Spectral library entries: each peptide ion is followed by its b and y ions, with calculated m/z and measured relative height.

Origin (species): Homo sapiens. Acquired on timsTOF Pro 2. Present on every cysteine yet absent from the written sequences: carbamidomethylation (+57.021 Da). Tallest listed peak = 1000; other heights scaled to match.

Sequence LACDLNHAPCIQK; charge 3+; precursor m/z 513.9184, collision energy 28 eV
345.159; 553 "b3" / 388.255; 724 "y3" / 460.186; 287 "b4" / 540.785; 766 "y9²⁺" / 548.286; 383 "y4" / 645.339; 521 "y5"
678.313; 830 "y11²⁺" / 713.832; 1000 "y12²⁺" / 716.376; 223 "y6" / 824.372; 234 "b7" / 853.435; 447 "y7" / 1152.492; 266 "b10"
1195.589; 447 "y10"

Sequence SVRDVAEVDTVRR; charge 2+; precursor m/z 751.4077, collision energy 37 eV
343.209; 684 "b3" / 430.288; 631 "y3" / 458.236; 145 "b4" / 531.336; 290 "y4" / 628.341; 763 "b6" / 646.363; 1000 "y5"
745.432; 329 "y6" / 971.479; 382 "b9" / 1044.580; 434 "y9" / 1159.607; 869 "y10" / 1327.696; 132 "b12"

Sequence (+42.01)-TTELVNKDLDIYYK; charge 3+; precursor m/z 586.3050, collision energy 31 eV
529.282; 373 "y8²⁺" / 586.303; 388 "y9²⁺" / 586.308; 672 "b5" / 586.324; 896 "y4" / 635.838; 358 "y10²⁺" / 642.838; 702 "b11²⁺"
700.351; 478 "b6" / 701.350; 1000 "y5" / 1057.556; 373 "y8" / 1284.668; 851 "b11"

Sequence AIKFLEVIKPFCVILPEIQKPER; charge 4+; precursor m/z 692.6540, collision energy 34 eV
304.162; 143 "y2" / 385.730; 686 "y6²⁺" / 401.214; 586 "y3" / 460.292; 157 "b4" / 498.777; 857 "y8²⁺" / 529.309; 329 "y4"
555.319; 1000 "y9²⁺" / 611.861; 743 "y10²⁺" / 702.419; 329 "b6" / 770.452; 157 "y6" / 801.487; 314 "b7" / 996.547; 514 "y8"
1109.631; 157 "y9"

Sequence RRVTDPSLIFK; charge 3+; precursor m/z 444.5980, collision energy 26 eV
294.181; 616 "y2" / 406.722; 178 "b7²⁺" / 407.265; 438 "y3" / 463.264; 959 "b8²⁺" / 513.326; 562 "b4" / 519.806; 918 "b9²⁺"
520.349; 603 "y4" / 588.343; 178 "y10²⁺" / 628.353; 1000 "b5" / 704.434; 301 "y6" / 725.405; 343 "b6" / 812.437; 151 "b7"
925.521; 329 "b8" / 1038.605; 151 "b9"

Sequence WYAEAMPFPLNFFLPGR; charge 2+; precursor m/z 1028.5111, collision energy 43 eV
329.193; 413 "y3" / 350.150; 778 "b2" / 421.187; 619 "b3" / 442.277; 365 "y4" / 550.230; 460 "b4" / 589.346; 714 "y5"
621.267; 651 "b5" / 752.307; 1000 "b6" / 1060.594; 175 "y9" / 1206.565; 508 "b10" / 1207.662; 333 "y10" / 1304.715; 889 "y11"
1435.755; 667 "y12"

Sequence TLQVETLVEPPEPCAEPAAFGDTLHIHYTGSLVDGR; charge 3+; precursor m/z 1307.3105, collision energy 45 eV
571.309; 239 "b5" / 672.356; 783 "b6" / 785.440; 478 "b7" / 884.509; 1000 "b8" / 1013.551; 239 "b9" / 1454.190; 696 "y27²⁺"
1518.711; 261 "y28²⁺" / 1568.246; 609 "y29²⁺" / 1624.788; 935 "y30²⁺"

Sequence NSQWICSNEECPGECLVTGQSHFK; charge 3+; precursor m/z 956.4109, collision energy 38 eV
202.082; 857 "b2" / 330.141; 1000 "b3" / 431.240; 948 "y3" / 452.238; 740 "y8²⁺" / 516.220; 974 "b4" / 518.272; 597 "y4"
588.795; 312 "y10²⁺" / 629.304; 416 "b5" / 646.331; 493 "y5" / 653.316; 403 "y11²⁺" / 703.352; 286 "y6" / 730.354; 520 "y13²⁺"
789.335; 130 "b6" / 804.400; 286 "y7" / 810.369; 740 "y14²⁺" / 903.468; 338 "y8" / 939.411; 130 "y16²⁺" / 990.410; 338 "b8"
996.433; 636 "y17²⁺" / 1039.949; 416 "y18²⁺" / 1119.964; 870 "y19²⁺" / 1176.506; 286 "y20²⁺" / 1248.495; 506 "b10" / 1269.546; 818 "y21²⁺"
1287.526; 506 "b22²⁺" / 1305.626; 468 "y11" / 1333.575; 325 "y22²⁺" / 1408.526; 624 "b11" / 1459.700; 130 "y13"

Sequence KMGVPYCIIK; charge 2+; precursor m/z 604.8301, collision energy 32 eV
260.197; 383 "y2" / 416.233; 1000 "b4" / 513.285; 233 "b5" / 533.312; 617 "y4" / 676.349; 417 "b6" / 793.428; 350 "y6"
836.379; 717 "b7" / 949.463; 833 "b8" / 949.518; 567 "y8" / 1062.547; 367 "b9" / 1080.558; 400 "y9"

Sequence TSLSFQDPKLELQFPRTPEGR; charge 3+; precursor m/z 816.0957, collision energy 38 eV
189.087; 415 "b2" / 232.140; 136 "y2" / 389.203; 546 "b4" / 406.722; 97 "y7²⁺" / 458.236; 123 "y4" / 536.271; 191 "b5"
544.286; 119 "y9²⁺" / 559.283; 89 "y5" / 559.298; 191 "b10²⁺" / 600.828; 352 "y10²⁺" / 664.330; 42 "b6" / 665.349; 140 "y11²⁺"
721.891; 322 "y12²⁺" / 744.391; 271 "b13²⁺" / 779.357; 280 "b7" / 785.939; 106 "y13²⁺" / 812.437; 195 "y7" / 834.465; 1000 "y14²⁺"
891.979; 369 "y15²⁺" / 944.502; 123 "b16²⁺" / 956.008; 546 "y16²⁺" / 959.506; 237 "y8" / 1004.505; 42 "b9" / 1029.542; 305 "y17²⁺"
1073.058; 373 "y18²⁺" / 1108.073; 259 "b19²⁺" / 1129.600; 169 "y19²⁺" / 1173.116; 153 "y20²⁺" / 1200.648; 42 "y10" / 1634.842; 55 "b14"

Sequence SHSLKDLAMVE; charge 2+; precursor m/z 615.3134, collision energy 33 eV
225.098; 373 "b2" / 247.129; 763 "y2" / 312.130; 1000 "b3" / 378.169; 424 "y3" / 425.214; 932 "b4" / 562.291; 627 "y5"
668.336; 1000 "b6" / 781.420; 186 "b7" / 852.457; 644 "b8" / 918.496; 424 "y8" / 983.498; 576 "b9" / 1082.566; 186 "b10"